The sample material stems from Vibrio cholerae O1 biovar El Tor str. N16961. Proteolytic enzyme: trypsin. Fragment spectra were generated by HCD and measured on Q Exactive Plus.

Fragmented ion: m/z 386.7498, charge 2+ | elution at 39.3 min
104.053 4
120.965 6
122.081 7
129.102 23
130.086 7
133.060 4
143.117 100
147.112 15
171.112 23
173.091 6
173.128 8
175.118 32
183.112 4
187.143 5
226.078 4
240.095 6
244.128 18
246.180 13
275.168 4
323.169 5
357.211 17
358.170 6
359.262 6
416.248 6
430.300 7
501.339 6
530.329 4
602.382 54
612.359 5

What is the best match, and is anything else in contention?
AVTAALVK
Conf.: 99%

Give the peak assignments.
147.11: y1
246.18: y2
359.26: y3
430.30: y4
501.34: y5
602.38: y6
171.11: b2
129.10: y1-18
130.09: y1-17
143.12: a2
173.09: internal-TA
244.13: internal-TAA
357.21: internal-TAAL

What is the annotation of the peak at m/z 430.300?
Peak at m/z 430.300, assigned y4: the last 4 residues (ALVK), charge 1+.